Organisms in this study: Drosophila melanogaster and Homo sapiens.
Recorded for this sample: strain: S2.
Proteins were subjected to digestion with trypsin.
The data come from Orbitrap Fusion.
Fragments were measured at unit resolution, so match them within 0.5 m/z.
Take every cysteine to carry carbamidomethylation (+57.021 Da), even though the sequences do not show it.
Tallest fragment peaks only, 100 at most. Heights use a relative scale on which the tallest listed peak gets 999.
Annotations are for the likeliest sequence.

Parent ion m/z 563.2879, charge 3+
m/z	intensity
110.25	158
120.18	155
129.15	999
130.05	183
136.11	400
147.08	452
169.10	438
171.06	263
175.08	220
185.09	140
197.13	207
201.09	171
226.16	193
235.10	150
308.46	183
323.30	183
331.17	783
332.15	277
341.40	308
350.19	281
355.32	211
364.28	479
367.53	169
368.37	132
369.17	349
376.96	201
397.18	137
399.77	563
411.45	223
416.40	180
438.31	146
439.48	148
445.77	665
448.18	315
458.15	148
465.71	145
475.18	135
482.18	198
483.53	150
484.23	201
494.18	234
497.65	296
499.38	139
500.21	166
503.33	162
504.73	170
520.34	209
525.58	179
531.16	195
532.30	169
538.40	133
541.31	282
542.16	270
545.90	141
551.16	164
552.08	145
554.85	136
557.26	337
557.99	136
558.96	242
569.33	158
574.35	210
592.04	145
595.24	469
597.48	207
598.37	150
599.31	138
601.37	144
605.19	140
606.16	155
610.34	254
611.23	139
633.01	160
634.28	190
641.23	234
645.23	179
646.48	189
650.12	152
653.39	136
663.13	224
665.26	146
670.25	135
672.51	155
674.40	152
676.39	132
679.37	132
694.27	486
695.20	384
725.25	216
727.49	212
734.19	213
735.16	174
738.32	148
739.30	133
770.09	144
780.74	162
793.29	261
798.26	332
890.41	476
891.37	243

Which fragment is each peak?
- y1, 147.08
- y3, 331.17
- y4, 494.18
- y5, 595.24
- y6, 694.27
- y7, 793.29
- y7^2+, 397.18
- y8, 890.41
- y8^2+, 445.77
- b6^2+, 364.28
- b7, 798.26
- b7^2+, 399.77
- b8^2+, 448.18
- b9^2+, 497.65
- b12^2+, 679.37
- parent-H2O^3+, 557.26
- immonium Y, 136.11
- y8 isotope, 891.37

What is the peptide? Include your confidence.
KEM(+15.99)HGQAPVVTYPSK (99%)